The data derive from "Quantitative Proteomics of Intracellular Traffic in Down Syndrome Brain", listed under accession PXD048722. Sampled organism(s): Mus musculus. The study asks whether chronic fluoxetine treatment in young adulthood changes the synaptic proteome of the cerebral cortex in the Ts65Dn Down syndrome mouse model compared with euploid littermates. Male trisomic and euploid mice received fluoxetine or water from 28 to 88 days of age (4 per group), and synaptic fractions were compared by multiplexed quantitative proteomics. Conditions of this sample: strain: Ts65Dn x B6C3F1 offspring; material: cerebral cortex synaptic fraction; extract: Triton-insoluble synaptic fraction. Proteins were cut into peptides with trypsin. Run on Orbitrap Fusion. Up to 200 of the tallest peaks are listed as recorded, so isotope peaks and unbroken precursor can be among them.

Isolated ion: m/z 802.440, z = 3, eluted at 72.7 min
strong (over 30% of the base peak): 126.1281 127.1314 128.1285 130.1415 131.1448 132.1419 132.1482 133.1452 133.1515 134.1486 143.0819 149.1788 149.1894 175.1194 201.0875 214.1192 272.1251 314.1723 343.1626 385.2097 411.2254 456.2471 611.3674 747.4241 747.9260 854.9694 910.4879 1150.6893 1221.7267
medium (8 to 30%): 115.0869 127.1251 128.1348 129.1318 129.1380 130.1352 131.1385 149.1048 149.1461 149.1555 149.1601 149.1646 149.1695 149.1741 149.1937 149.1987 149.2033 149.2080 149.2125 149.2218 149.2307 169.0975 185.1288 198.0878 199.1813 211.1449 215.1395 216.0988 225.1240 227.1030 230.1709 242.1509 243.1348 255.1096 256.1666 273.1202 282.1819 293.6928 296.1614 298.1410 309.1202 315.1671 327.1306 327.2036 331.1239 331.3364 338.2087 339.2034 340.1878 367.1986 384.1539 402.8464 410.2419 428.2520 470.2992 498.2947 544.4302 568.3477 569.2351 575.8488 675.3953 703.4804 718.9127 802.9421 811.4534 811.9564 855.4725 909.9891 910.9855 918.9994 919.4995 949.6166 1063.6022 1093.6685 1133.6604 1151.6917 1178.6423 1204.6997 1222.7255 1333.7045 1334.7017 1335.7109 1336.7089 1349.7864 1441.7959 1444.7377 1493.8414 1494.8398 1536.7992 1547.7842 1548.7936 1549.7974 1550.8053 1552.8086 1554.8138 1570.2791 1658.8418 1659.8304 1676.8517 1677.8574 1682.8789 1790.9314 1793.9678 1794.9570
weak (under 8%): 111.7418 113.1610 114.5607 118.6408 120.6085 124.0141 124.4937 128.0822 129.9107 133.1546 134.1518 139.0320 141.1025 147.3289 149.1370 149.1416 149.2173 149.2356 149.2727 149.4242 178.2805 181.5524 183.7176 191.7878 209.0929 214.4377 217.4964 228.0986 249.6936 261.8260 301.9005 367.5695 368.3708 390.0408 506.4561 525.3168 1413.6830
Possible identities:
1. AAAELLQSQGSQAGGSQTLK(tmtpro)R 0.99
Monoisotopic mass: 2404.2995 Da | Explained intensity: 56% | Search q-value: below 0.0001 | Protein's organism: Mus musculus | Precursor neutral mass: 2404.298 Da | Order not shown by the fragments: G15-S16, Q17-K20
Matched peaks:
y1 +R: 175.1194
y5: 949.6166
y7 +GS: 1093.6685
y8 +G: 1150.6893
y8++: 575.8488
y9 +A: 1221.7267
y9++: 611.3674
y10 +Q: 1349.7864
y10++: 675.3953
y11++ +S: 718.9127
y12 +G: 1493.8414
y12++: 747.4241
y13++ +Q: 811.4534
y14++ +S: 854.9694
y15++ +Q: 918.9994
b2 +AA: 143.0819
b3 +A: 214.1192
b4 +E: 343.1626
b5 +L: 456.2471
y3-NH3: 703.4804
y8-NH3: 1133.6604
y9-NH3: 1204.6997
y15-H2O++: 909.9891
y15-NH3++: 910.4879
a2: 115.0869
a4: 315.1671
a5: 428.2520
int(SQG-H2O): 255.1096
int(AAE): 272.1251
int(SQG): 273.1202
int(AEL-H2O): 296.1614
int(AEL): 314.1723
int(AAEL): 385.2097
reporter ion: 126.1281
reporter ion: 127.1251
reporter ion: 127.1314
reporter ion: 128.1285
reporter ion: 128.1348
reporter ion: 129.1318
reporter ion: 129.1380
reporter ion: 130.1352
reporter ion: 130.1415
reporter ion: 131.1385
reporter ion: 131.1448
reporter ion: 132.1419
reporter ion: 132.1482
reporter ion: 133.1452
reporter ion: 133.1515
reporter ion: 133.1546
reporter ion: 134.1486
reporter ion: 134.1518
y12++ isotope: 747.9260
y13++ isotope: 811.9564
y14++ isotope: 855.4725
y15-NH3++ isotope: 910.9855
y15++ isotope: 919.4995
y8 isotope: 1151.6917
y9 isotope: 1222.7255
y12 isotope: 1494.8398